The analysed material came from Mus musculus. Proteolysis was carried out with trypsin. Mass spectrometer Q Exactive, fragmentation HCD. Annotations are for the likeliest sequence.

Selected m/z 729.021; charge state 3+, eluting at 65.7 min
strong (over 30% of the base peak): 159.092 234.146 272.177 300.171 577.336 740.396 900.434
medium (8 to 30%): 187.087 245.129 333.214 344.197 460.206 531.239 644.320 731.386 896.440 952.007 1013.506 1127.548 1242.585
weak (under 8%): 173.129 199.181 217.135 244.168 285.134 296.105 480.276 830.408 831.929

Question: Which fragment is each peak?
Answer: {"234.15": "y2 +SK", "333.21": "y3 +V", "480.28": "y4 +F", "577.34": "y5 +P", "740.40": "y6 +Y", "900.43": "y7 +C[+57.0215]", "1013.51": "y8 +L", "1127.55": "y9 +N", "1242.59": "y10 +D", "300.17": "b2 +IW", "460.21": "b3 +C[+57.0215]", "830.41": "b5 +K[+114.0429]Q", "272.18": "a2", "217.14": "int PF-CO", "245.13": "int PF", "344.20": "int PFV", "531.24": "int C[+57.0215]K[+114.0429]Q", "644.32": "int C[+57.0215]K[+114.0429]QI", "159.09": "imm. W"}

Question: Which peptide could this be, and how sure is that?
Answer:
- IWC[+57.0215]K[+114.0429]QIDNLC[+57.0215]YPFVSK - 99%

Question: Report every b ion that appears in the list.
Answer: b2, b3 and b5.

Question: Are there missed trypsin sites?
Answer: No missed cleavages.

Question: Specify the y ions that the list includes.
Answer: y2, y3, y4, y5, y6, y7, y8, y9 and y10.